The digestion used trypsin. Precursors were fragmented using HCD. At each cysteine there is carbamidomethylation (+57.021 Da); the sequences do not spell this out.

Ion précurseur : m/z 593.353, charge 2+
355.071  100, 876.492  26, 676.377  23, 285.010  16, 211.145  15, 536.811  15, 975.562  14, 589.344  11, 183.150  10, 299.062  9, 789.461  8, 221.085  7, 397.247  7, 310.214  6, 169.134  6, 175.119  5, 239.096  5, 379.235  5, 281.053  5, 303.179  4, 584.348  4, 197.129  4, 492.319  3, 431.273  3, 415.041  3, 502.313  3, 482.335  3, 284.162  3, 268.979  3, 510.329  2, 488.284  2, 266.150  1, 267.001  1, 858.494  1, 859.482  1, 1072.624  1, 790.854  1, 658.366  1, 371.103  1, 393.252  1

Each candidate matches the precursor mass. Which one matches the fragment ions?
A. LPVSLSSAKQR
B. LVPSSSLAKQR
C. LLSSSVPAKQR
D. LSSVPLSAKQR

Answer: A, LPVSLSSAKQR. Matched b and y ion counts: 16 for A, 10 for B, 6 for C and 7 for D.

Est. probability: 99%
Labelled peaks:
m/z 169.134: int(PV-CO)
m/z 175.119: y1
m/z 183.150: a2
m/z 197.129: int(PV)
m/z 211.145: b2
m/z 266.150: int(PVS-H2O)
m/z 284.162: int(PVS)
m/z 303.179: y2
m/z 310.214: b3
m/z 379.235: b4-H2O
m/z 397.247: b4
m/z 431.273: y3
m/z 482.335: a5
m/z 488.284: y9++
m/z 492.319: b5-H2O
m/z 502.313: y4
m/z 510.329: b5
m/z 536.811: y10++
m/z 584.348: parent-H2O++
m/z 589.344: y5
m/z 658.366: y6-H2O
m/z 676.377: y6
m/z 789.461: y7
m/z 876.492: y8
m/z 975.562: y9
m/z 1072.624: y10